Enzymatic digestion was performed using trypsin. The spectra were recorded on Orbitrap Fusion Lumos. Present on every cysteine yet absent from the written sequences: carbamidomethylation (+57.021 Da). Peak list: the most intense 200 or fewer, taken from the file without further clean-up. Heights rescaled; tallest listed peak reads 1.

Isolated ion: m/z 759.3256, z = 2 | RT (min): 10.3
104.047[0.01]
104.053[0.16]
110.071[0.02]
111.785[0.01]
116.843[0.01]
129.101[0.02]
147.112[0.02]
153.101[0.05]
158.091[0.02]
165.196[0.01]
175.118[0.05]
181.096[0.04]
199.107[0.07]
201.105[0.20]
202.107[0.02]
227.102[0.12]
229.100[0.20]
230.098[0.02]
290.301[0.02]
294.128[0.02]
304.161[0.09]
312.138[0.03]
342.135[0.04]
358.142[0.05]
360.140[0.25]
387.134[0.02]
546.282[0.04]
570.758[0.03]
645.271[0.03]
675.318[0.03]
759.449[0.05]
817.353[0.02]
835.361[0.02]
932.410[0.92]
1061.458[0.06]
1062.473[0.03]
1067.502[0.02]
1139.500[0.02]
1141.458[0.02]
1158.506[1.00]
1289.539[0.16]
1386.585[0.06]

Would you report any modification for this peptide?
None.

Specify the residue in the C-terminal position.
Arginine, written R.

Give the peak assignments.
175.118 y1, 304.161 y2, 546.282 y4, 675.318 y5, 835.361 y6, 932.410 y7, 1061.458 y8, 1158.506 y9, 1289.539 y10, 645.271 y10++, 1386.585 y11, 229.100 b2, 360.140 b3, 158.091 y1-NH3, 817.353 y6-H2O, 1141.458 y9-NH3, 570.758 y9-H2O++, 342.135 b3-H2O, 201.105 a2, 199.107 int. PE-CO, 227.102 int. PE, 358.142 int. MPE, 387.134 int. EPC, 104.053 immonium M, 202.107 a2 isotope

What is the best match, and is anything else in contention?
MPMPEPCELEER (secure)